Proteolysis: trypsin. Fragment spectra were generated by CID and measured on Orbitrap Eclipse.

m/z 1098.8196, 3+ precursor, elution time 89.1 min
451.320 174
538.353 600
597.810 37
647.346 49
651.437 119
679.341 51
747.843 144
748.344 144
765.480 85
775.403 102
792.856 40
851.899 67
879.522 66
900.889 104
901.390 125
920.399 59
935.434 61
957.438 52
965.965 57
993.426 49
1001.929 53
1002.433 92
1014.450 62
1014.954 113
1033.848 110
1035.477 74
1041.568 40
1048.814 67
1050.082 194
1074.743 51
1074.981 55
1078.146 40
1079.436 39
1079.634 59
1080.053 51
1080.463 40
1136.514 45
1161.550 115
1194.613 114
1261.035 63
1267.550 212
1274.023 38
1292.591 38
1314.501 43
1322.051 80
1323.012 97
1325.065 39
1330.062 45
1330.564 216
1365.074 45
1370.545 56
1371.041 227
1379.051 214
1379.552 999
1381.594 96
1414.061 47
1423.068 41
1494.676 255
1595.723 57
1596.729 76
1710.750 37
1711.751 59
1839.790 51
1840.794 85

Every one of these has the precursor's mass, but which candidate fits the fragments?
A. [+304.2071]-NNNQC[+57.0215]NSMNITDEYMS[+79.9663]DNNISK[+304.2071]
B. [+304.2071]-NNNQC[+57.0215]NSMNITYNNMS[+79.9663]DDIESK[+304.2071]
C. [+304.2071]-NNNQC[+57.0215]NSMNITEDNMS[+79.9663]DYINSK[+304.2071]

Best fit: A

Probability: 99%
Fragment annotation: 451.320 is y1, 538.353 is y2, 597.810 is y8-H3PO4++, 647.346 is b3, 651.437 is y3, 679.341 is y9-H3PO4++, 765.480 is y4, 775.403 is b4, 792.856 is y10++, 851.899 is y12-H3PO4++, 879.522 is y5, 900.889 is y12++, 901.390 is y12++ isotope, 935.434 is b5, 957.438 is y13++, 1014.450 is y14++, 1014.954 is y14++ isotope, 1136.514 is b7, 1161.550 is y7, 1194.613 is y8-H3PO4, 1267.550 is b8, 1292.591 is y8, 1381.594 is b9, 1494.676 is b10, 1595.723 is b11, 1596.729 is b11 isotope, 1710.750 is b12, 1711.751 is b12 isotope, 1839.790 is b13, 1840.794 is b13 isotope